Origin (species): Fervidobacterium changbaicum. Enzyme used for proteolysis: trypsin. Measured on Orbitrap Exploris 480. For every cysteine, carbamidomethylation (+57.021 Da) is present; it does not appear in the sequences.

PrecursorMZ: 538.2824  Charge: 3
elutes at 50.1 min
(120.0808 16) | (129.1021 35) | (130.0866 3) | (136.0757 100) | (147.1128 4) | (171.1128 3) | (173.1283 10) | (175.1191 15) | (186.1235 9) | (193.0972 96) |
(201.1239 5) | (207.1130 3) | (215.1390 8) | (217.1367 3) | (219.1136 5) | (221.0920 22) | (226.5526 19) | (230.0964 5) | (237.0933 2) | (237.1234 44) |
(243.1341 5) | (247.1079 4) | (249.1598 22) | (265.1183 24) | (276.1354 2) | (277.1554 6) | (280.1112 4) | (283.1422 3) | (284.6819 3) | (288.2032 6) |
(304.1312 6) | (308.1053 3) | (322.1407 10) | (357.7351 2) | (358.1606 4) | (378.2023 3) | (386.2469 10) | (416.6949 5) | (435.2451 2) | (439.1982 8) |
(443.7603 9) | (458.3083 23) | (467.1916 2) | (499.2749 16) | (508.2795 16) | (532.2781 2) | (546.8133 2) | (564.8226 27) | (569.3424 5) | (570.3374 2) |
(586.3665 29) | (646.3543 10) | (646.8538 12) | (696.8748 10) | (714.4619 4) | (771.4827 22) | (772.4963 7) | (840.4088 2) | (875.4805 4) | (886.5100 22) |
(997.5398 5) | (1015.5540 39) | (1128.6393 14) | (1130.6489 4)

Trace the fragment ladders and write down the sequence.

Precursor at m/z 538.2824 and 3+, hence neutral mass 1611.825 Da.

In the y series, reading runs from the C-terminus and begins at water plus a proton (19.018):
y1 175.1191: +156.1013 = R
y2 288.2032: +113.0841 = L/I
y4 458.3083: +170.1051 = a gap (could be A + V, or G + L/I, in either order)
y5 586.3665: +128.0582 = Q
y6 714.4619: +128.0954 = K
y7 771.4827: +57.0208 = G
y8 886.5100: +115.0273 = D
y9 1015.5540: +129.0440 = E
y10 1128.6393: +113.0853 = L/I
Final y -> MH+: 484.19 = residues left unassigned

b series, N-terminal end first, starting from the mass of a proton (1.007):
b2 221.0920: +220.0847 = a gap (could be G + Y, in either order)
b3 322.1407: +101.0487 = T

Joining the ladders at b 322.1407 and y 1128.6393: 163.06 = Y

These steps get as far as {220.0847}TYLEDGKQ{170.1051}LR, leaving the gaps open. L is written for L/I.

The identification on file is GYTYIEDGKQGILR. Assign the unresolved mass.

220.0847: GY, 220.085 by calculation
170.1051: GI, 170.106 by calculation
The peptide's calculated mass is 1611.826 Da.

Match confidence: confident
Marked peaks: imm. Y at 136.0757, internal GI at 171.1128, y1 at 175.1191, internal GK at 186.1235, a2 at 193.0972, internal IE-CO at 215.1390, b2 at 221.0920, internal YT-CO at 237.1234, internal IE at 243.1341, internal YT-H2O at 247.1079, internal YI-CO at 249.1598, internal YT at 265.1183, internal YI at 277.1554, y2 at 288.2032, b3-H2O at 304.1312, b3 at 322.1407, y6++ at 357.7351, internal IED at 358.1606, internal TYI at 378.2023, y7++ at 386.2469, y8-NH3++ at 435.2451, y8++ at 443.7603, y4 at 458.3083, b4-H2O at 467.1916, y9-H2O++ at 499.2749, y9++ at 508.2795, p-H2O+++ at 532.2781, y10++ at 564.8226, y5-NH3 at 569.3424, y5 at 586.3665, y11++ at 646.3543, y11++ isotope at 646.8538, y12++ at 696.8748, y6 at 714.4619, y7 at 771.4827, y8 at 886.5100, y9-H2O at 997.5398, y9 at 1015.5540, y10 at 1128.6393